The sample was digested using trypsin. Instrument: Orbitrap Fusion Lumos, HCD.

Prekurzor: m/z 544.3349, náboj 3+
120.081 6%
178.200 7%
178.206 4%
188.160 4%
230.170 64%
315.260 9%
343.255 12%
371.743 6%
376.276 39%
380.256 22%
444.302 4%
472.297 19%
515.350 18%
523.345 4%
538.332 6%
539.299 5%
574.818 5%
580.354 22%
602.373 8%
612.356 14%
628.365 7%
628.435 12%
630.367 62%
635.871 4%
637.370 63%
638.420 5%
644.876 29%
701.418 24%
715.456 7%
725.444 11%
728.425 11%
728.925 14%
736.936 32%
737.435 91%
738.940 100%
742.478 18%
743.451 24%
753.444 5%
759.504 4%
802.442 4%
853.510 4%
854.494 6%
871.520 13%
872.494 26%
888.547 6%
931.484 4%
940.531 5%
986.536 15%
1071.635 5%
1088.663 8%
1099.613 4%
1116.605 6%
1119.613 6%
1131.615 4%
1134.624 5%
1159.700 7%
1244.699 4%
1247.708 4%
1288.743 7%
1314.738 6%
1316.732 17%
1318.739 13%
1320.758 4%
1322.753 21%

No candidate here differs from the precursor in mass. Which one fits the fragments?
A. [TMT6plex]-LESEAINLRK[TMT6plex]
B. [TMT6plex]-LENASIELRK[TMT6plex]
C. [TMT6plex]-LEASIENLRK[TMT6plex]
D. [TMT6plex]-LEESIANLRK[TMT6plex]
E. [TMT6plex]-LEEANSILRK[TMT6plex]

C
Tally of matched b and y ions: 13 for A, 11 for B, 17 for C, 13 for D and 10 for E.

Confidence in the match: 0.99
Matched peaks:
tag ion 230.17
a1 315.26
b1 343.26
y4-NH3²⁺ 371.74
y1 376.28
y4²⁺ 380.26
a2 444.30
b2 472.30
y2-NH3 515.35
prec-H2O³⁺ 538.33
y8²⁺ 580.35
a4 602.37
b4-H2O 612.36
b9²⁺ 628.37
y3-NH3 628.44
b4 630.37
y9-H2O²⁺ 635.87
y9²⁺ 644.88
a5 715.46
b5-H2O 725.44
y4-NH3 742.48
b5 743.45
y4 759.50
y5-NH3 871.52
b6 872.49
y5 888.55
b7 986.54
y7-NH3 1071.64
y7 1088.66
b8 1099.61
y8 1159.70
y9 1288.74